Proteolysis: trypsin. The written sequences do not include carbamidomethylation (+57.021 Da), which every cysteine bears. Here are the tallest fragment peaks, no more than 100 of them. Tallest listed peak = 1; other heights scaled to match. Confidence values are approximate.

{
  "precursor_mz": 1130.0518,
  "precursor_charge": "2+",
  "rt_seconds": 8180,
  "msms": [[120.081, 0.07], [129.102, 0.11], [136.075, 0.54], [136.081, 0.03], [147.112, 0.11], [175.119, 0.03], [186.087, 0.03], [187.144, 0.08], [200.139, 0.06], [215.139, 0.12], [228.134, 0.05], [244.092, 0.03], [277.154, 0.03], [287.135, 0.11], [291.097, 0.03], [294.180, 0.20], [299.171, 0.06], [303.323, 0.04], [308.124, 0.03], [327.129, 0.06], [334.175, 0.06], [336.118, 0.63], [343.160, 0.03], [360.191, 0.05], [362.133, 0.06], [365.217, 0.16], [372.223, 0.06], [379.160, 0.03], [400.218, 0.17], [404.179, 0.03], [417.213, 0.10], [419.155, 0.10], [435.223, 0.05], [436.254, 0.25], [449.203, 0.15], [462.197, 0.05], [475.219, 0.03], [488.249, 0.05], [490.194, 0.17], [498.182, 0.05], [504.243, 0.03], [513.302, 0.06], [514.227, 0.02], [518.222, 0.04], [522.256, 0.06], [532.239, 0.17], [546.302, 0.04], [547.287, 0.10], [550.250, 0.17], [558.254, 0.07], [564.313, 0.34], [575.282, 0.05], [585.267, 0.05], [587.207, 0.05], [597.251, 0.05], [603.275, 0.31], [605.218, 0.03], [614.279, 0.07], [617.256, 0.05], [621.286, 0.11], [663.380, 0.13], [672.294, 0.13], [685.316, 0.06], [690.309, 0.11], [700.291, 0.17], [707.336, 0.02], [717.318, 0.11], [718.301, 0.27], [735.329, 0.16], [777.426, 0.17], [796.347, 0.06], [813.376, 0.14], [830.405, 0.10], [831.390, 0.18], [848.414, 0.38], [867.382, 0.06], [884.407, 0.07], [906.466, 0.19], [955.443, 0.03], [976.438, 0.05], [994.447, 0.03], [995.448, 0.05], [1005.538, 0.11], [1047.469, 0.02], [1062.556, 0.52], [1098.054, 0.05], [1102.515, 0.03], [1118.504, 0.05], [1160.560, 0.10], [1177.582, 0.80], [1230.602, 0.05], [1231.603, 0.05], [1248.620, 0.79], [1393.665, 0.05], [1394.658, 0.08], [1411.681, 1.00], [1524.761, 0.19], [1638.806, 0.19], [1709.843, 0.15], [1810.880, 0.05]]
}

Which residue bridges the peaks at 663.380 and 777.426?
Difference 114.046, in line with asparagine (N) (residue mass 114.043).

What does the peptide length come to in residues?
The peptide is 21 residues long.

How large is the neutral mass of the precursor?
That works out to 2258.089 Da: (m/z − 1.00728) × 2.

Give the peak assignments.
147.11 y1 +K; 294.18 y2 +F; 365.22 y3 +A; 436.25 y4 +A; 564.31 y5 +Q; 663.38 y6 +V; 777.43 y7 +N; 906.47 y8 +E; 1005.54 y9 +V; 1062.56 y10 +G; 1177.58 y11 +N[+0.9840]; 1248.62 y12 +A; 1411.68 y13 +Y; 1524.76 y14 +I; 1638.81 y15 +N; 1709.84 y16 +A; 1810.88 y17 +T; 336.12 b3 +DGY; 449.20 b4 +L; 550.25 b5 +T; 621.29 b6 +A; 735.33 b7 +N; 848.41 b8 +I; 129.10 y1-H2O; 277.15 y2-NH3; 547.29 y5-NH3; 1160.56 y11-NH3; 1230.60 y12-H2O; 1231.60 y12-NH3; 1393.67 y13-H2O; 1394.66 y13-NH3; 532.24 b5-H2O; 603.28 b6-H2O; 717.32 b7-H2O; 718.30 b7-NH3; 830.41 b8-H2O; 831.39 b8-NH3; 994.45 b9-NH3; 308.12 a3; 522.26 a5; 707.34 a7; 186.09 internal AN; 187.14 internal LT-CO; 200.14 internal NI-CO; 215.14 internal LT; 228.13 internal NI; 244.09 internal EN; 287.14 internal TAN; 299.17 internal ANI; 334.18 internal GYL; 343.16 internal VEN; 400.22 internal LTAN; 435.22 internal GYLT; 120.08 imm F; 136.08 imm Y

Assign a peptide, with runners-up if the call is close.
- DGYLTANIYAN[+0.9840]GVENVQAAFK (confident, 99%)

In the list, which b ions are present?
b3, b4, b5, b6, b7 and b8.

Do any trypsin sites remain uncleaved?
No site was missed.

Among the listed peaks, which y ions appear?
y1, y2, y3, y4, y5, y6, y7, y8, y9, y10, y11, y12, y13, y14, y15, y16 and y17.

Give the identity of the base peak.
What appears at m/z 1411.681 is y13, namely the last 13 residues (YANGVENVQAAFK), charge 1+.